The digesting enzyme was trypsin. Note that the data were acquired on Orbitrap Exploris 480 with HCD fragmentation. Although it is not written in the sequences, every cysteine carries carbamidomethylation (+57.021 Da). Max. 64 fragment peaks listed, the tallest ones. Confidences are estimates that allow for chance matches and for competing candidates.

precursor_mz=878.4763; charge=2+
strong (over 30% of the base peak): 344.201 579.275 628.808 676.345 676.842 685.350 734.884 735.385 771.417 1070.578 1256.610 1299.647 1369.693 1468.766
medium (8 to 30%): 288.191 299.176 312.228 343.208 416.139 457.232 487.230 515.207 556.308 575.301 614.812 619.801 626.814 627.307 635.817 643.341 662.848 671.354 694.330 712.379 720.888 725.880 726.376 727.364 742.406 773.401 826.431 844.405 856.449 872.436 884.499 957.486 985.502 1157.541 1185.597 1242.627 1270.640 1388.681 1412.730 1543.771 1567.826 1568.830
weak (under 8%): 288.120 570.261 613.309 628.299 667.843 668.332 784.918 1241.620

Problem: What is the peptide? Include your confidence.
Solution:
- LVMLGGDWLPVTMPAR: probable, 90%

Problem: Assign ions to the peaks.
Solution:
  343.21 y3
  344.20 b3
  575.30 y5
  613.31 y11-NH3^2+
  771.42 y7
  872.44 b8
  884.50 y8
  1070.58 y9
  1185.60 y10
  1242.63 y11
  1299.65 y12
  1412.73 y13
  1543.77 y14
Likely also present: VKEAQSVNEGDVLVVLG/2 at m/z 878.48, with y3 288.19, b5 556.31, b6 643.34, b7 742.41, b8 856.45, b11 1157.54, b12 1256.61, b13 1369.69, b14 1468.77, b15 1567.83